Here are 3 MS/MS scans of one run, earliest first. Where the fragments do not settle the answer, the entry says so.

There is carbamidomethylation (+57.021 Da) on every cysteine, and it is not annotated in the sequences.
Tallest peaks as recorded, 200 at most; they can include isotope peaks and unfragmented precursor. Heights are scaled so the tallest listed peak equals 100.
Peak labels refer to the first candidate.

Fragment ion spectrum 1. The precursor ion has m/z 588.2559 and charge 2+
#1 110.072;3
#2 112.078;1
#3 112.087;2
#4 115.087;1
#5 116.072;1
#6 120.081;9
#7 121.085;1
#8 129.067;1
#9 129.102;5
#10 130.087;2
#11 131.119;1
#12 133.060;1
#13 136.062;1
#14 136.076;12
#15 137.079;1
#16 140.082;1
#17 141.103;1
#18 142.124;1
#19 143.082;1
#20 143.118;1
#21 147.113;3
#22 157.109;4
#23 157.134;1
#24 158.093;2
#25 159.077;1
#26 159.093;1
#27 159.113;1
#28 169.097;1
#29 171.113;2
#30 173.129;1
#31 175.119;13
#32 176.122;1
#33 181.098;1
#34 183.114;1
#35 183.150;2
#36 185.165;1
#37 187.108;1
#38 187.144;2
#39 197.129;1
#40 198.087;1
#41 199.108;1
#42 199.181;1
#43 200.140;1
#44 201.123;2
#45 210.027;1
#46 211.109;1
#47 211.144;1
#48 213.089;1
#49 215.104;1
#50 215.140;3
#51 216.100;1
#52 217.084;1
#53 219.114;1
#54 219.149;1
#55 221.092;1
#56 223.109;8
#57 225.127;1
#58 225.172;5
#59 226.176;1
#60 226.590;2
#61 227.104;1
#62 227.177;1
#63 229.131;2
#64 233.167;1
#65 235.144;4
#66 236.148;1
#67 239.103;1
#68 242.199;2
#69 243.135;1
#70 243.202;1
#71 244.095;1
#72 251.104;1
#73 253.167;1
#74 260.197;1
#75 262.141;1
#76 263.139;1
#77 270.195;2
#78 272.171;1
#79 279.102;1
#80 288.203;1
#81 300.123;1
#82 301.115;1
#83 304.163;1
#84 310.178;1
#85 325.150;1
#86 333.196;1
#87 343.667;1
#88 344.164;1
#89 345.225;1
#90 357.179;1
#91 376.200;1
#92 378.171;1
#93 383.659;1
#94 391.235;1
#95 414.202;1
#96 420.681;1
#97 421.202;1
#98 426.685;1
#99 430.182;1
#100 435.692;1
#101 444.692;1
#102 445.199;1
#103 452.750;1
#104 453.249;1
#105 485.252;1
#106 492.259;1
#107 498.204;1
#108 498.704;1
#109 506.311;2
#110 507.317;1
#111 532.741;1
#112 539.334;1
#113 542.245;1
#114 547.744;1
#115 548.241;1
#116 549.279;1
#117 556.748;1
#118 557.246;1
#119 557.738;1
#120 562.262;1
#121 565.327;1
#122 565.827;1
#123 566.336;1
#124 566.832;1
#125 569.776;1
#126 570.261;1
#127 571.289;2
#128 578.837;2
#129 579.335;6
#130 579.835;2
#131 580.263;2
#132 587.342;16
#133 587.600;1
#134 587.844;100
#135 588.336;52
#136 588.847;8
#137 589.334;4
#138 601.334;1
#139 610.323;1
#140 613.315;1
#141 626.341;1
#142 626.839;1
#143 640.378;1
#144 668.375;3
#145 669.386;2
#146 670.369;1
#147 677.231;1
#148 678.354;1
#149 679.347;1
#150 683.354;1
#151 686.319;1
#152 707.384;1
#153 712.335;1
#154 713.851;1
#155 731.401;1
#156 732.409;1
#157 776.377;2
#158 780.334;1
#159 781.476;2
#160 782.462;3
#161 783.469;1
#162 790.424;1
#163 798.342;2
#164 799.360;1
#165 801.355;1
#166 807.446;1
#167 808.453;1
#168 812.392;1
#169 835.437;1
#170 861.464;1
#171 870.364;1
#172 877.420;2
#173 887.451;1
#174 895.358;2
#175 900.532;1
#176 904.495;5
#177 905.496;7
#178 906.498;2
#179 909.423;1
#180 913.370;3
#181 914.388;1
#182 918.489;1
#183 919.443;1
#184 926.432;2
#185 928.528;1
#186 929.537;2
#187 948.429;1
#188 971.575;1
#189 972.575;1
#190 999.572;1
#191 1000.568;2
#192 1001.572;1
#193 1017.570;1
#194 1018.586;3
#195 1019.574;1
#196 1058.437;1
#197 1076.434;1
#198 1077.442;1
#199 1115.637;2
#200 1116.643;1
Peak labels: 112.087 -> immonium R-NH3, 120.081 -> immonium F, 121.085 -> immonium F M+1, 136.076 -> immonium Y, 137.079 -> immonium Y M+1, 157.109 -> y1-H2O, 158.093 -> y1-NH3, 159.093 -> immonium W, 175.119 -> y1, 176.122 -> y1 M+1, 235.144 -> a2, 236.148 -> a2 M+1, 263.139 -> b2, 304.163 -> y2, 378.171 -> b3, 562.262 -> y4-H2O, 780.334 -> y5-H2O, 798.342 -> y5, 895.358 -> y6-H2O, 913.370 -> y6, 1076.434 -> y7, 1077.442 -> y7 M+1
Possible peptides:
#1 VYDW(+31.99)FEER, 0.90
Precursor error: +3.5 ppm | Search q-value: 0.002 | Protein's organism: Arabidopsis thaliana

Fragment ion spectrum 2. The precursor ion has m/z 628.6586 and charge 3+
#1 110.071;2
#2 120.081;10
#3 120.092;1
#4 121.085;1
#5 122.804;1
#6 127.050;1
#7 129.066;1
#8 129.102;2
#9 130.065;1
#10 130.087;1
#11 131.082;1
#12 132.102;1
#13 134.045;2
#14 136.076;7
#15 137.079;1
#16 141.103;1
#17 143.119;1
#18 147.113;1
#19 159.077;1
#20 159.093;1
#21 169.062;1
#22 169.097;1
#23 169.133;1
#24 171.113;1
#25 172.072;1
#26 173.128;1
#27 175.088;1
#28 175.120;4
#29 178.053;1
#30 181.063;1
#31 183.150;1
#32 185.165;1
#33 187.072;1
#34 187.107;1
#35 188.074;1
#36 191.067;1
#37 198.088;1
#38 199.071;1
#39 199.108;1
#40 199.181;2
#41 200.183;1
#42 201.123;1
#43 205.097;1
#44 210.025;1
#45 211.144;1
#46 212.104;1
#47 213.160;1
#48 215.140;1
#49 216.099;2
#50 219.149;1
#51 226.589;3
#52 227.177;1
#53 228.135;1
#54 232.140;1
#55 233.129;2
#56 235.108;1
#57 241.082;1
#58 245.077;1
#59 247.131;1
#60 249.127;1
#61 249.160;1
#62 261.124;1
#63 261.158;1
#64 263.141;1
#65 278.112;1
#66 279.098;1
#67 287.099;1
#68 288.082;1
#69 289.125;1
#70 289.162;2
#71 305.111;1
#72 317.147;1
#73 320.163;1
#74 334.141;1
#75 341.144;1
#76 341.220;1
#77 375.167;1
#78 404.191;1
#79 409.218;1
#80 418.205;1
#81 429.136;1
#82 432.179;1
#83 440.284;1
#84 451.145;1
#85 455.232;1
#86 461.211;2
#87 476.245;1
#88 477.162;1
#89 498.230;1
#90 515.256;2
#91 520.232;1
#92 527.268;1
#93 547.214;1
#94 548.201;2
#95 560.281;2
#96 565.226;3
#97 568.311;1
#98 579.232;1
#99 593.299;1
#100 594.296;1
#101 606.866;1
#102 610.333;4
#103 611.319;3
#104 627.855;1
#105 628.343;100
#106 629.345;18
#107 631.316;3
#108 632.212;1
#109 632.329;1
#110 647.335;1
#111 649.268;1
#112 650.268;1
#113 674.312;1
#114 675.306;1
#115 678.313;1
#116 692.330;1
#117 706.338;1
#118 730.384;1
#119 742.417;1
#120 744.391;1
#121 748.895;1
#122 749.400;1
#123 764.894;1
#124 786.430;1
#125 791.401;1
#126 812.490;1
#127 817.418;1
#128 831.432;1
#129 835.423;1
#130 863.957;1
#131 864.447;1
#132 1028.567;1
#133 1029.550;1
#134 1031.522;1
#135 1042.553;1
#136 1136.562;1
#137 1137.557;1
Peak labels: 120.081 -> immonium F, 121.085 -> immonium F M+1, 136.076 -> immonium Y, 137.079 -> immonium Y M+1, 171.113 -> a2, 175.120 -> y1, 199.108 -> b2, 228.135 -> internal AVG, 287.099 -> internal GN(+0.98)N, 289.162 -> y2, 320.163 -> internal FAT, 404.191 -> y3, 461.211 -> y4, 560.281 -> y5, 631.316 -> y6, 647.335 -> b6, 730.384 -> y7, 831.432 -> y8, 835.423 -> b8, 1031.522 -> y10-H2O, 1136.562 -> y11, 1137.557 -> y11 M+1
Possible peptides:
#1 TPIYATTSFATVAVGN(+0.98)NR, 0.80
#2 TPIYATTSFATVAVGNN(+0.98)R, 0.15

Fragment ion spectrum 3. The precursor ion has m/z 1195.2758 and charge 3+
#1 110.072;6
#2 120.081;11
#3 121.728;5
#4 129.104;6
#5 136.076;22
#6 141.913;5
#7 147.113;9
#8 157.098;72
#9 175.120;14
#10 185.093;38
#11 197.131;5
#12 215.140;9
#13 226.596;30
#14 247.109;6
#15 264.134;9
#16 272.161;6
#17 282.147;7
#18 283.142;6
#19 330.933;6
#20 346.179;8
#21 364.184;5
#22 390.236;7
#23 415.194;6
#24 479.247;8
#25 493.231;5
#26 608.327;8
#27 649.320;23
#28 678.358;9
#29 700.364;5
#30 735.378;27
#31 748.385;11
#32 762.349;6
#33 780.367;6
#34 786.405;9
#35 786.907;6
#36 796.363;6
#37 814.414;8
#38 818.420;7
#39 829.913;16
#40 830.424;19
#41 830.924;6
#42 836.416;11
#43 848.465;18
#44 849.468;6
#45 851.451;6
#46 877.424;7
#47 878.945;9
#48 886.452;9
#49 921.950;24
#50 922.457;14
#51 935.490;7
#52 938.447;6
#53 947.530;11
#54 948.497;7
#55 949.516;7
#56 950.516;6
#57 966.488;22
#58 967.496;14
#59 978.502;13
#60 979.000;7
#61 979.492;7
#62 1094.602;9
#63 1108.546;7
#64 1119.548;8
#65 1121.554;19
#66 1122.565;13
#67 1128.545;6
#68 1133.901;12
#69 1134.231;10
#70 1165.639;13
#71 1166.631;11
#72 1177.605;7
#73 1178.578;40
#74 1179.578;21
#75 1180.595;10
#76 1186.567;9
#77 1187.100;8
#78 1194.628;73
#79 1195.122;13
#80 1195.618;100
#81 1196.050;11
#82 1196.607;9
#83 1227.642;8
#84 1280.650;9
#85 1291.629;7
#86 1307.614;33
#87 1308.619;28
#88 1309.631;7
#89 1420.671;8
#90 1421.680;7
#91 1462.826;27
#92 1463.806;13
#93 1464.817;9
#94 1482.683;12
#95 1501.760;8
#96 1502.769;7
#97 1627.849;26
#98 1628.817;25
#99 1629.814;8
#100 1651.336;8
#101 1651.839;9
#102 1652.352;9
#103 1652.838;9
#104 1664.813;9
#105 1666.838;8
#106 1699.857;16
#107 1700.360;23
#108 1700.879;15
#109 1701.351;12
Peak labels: 110.072 -> immonium H, 120.081 -> immonium F, 136.076 -> immonium Y, 157.098 -> a2, 175.120 -> y1, 185.093 -> b2, 264.134 -> b3-H2O, 282.147 -> b3, 678.358 -> y6, 735.378 -> y7, 786.405 -> b15++, 786.907 -> b15++ M+1, 814.414 -> y15++, 848.465 -> y8, 849.468 -> y8 M+1, 921.950 -> b18++, 922.457 -> b18++ M+1, 947.530 -> y9, 978.502 -> b19++, 979.000 -> b19++ M+1, 1094.602 -> y10, 1165.639 -> y11, 1280.650 -> y12, 1651.336 -> y31++, 1651.839 -> y31++ M+1, 1652.352 -> y31++ M+2, 1699.857 -> y32++, 1700.360 -> y32++ M+1
Possible peptides:
#1 SPPPVLVLHGHYGGCVGDLPSYDAFVLGGPYSVR at M+1, 0.90
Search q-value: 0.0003

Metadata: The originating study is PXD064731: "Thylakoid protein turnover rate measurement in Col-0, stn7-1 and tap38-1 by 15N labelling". Derived from Arabidopsis thaliana. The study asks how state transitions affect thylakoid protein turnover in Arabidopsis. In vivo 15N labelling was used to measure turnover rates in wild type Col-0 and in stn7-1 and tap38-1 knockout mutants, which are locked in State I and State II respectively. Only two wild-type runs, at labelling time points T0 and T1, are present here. The sample: strain: Col-0; genotype: wild type; treatment: 15N metabolic labelling. Proteolysis was carried out with trypsin. MS/MS on Orbitrap Exploris 240, fragmentation by HCD.